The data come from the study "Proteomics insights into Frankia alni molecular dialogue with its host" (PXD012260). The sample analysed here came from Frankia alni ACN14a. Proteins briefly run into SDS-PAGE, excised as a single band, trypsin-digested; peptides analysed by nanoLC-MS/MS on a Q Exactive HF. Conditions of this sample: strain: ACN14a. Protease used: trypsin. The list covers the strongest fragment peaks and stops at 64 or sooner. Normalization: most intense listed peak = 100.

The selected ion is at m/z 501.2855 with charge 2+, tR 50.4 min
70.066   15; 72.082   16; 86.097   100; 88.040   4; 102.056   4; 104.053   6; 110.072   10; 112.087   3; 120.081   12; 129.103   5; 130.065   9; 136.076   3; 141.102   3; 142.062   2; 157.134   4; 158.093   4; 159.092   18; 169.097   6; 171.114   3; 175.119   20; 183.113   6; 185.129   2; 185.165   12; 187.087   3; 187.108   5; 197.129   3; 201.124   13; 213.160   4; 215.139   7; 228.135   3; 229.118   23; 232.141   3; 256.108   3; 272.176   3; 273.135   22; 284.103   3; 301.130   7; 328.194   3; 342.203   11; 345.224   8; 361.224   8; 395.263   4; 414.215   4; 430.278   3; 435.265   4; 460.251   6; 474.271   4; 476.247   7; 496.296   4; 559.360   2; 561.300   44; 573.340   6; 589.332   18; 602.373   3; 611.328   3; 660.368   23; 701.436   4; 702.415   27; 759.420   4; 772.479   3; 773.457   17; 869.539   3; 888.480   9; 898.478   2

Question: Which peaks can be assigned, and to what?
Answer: {"175.119": "y_1 +R", "232.141": "y_2 +G", "345.224": "y_3 +L", "474.271": "y_4 +E", "561.300": "y_5 +S", "660.368": "y_6 +V", "773.457": "y_7 +L", "888.480": "y_8 +D", "229.118": "b_2 +LD", "342.203": "b_3 +L", "158.093": "y_1-NH3", "201.124": "a_2", "169.097": "internal-VS-H2O", "171.114": "internal-LG", "185.165": "internal-LV-CO", "187.108": "internal-VS", "213.160": "internal-LV", "72.082": "immonium V", "86.097": "immonium L/I", "88.040": "immonium D", "102.056": "immonium E", "112.087": "immonium R-NH3"}

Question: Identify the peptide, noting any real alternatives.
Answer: LDLVSELGR
Assignment confidence: 0.99
Other possibilities: none

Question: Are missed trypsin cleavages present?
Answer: No missed cleavages.